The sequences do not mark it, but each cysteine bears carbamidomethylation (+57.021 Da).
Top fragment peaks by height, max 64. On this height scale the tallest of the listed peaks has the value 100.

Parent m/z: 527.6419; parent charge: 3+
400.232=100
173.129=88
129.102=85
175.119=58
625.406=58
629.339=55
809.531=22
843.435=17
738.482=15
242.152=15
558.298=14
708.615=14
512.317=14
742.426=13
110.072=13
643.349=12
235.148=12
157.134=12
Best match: IREILIAEKDPQR - 99%
PTMs: none | Formula: C69H121N21O21 | Calculated mass: 1579.9046 Da | Precursor mass error: -0.5 ppm | Cleavages seen: 7 of 12 | Protein: Serine/threonine protein phosphatase (MLI01_16190, A0A4Y4B8X0) | Neutral mass: 1579.904 Da
Fragment matches: y3 400.232, y1 175.119, b5 625.406, b7 809.531, y7 843.435, b6 738.482, b4 512.317, y5 643.349
Probably co-isolated: LGAAIAATNPR (2+), giving b3 242.152, y5 558.298, y6 629.339, y7 742.426

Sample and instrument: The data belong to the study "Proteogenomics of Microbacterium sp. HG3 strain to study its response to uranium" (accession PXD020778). Taxonomy: Microbacterium sp. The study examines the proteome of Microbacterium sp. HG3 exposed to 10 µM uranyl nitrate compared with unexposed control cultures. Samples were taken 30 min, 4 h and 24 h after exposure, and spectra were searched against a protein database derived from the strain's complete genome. Conditions of this sample: strain: HG3. Digestion: trypsin. The measurements were made on Q Exactive HF.